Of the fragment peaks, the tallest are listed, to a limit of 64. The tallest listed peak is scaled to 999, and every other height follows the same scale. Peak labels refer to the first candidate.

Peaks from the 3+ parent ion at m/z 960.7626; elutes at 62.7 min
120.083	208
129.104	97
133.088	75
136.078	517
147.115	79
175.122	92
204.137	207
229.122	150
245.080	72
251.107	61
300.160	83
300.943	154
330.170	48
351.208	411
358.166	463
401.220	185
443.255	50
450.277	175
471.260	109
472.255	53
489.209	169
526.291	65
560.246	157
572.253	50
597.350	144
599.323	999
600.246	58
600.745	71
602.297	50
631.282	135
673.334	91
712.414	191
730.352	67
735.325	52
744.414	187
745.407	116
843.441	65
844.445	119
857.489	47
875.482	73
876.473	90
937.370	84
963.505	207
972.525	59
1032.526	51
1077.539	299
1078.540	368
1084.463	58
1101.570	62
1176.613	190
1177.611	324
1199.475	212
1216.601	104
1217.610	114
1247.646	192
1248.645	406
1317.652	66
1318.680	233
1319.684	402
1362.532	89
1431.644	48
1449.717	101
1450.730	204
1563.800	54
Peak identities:
147.115: y1 +K
204.137: y2 +G
351.208: y3 +F
450.277: y4 +V
597.350: y5 +F
744.414: y6 +F
857.489: y7 +I
972.525: y8 +D
1101.570: y9 +E
1216.601: y10 +D
1317.652: y11 +T
572.253: b5
735.325: b6 +Y
937.370: b8 +SD
1084.463: b9 +F
1199.475: b10 +D
600.246: b10++
1362.532: b11 +Y
129.104: y1-H2O
120.083: immonium F
136.078: immonium Y
600.745: b10++ 13C
1217.610: y10 13C
Likeliest peptide: FGEHTYSDFDYSNTDEDIFFVFGK
P(correct): 99%
Modifications: none | Error: +14.6 ppm | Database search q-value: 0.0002 | Protein match: Putative tRNA (cytidine(34)-2'-O)-methyltransferase (trmL, A0A1D2K9R3) | Organism: Brochothrix thermosphacta | Observed mass: 2879.266 Da | Stretches of unproven order: F1-T5, S7-D8, S12-N13
Looks chimeric with: IDELMAAVDSYIPTPER, charge 2, m/z 960.49; its peaks: y1 175.122, b2 229.122, b3 358.166, y3 401.220, y5 599.323, b6 673.334, b8 843.441, y9 1077.539, y11 1247.646, y12 1318.680, y13 1449.717

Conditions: Conditions of this sample: material: bacterial cells; medium: meat simulation medium; time: exponential growth phase. The proteins had been digested by trypsin. Instrument: Q Exactive HF-X, HCD.